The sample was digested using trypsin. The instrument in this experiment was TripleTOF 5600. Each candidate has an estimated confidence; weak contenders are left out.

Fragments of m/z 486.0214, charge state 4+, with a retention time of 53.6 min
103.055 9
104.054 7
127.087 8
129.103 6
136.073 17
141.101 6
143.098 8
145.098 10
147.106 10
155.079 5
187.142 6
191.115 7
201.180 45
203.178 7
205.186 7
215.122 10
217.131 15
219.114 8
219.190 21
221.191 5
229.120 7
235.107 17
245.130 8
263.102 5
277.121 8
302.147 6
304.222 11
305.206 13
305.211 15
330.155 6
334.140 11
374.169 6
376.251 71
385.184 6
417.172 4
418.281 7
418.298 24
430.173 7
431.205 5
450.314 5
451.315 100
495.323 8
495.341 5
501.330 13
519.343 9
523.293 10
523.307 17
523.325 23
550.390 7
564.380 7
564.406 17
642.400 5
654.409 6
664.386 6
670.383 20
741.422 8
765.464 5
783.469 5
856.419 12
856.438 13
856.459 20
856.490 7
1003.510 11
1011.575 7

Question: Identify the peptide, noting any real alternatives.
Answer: [iTRAQ8plex]-AFFADFATAMIK[iTRAQ8plex] (confidence 99%)

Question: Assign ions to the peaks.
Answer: M immonium 104.054, intact tag 305.211, int FAD 334.140, b1 376.251, y1 451.315, a2 495.323, b2 523.325, y2 564.406, a3 642.400, b3 670.383, b4 741.422, b5 856.459, b6 1003.510

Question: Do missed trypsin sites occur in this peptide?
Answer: No, none.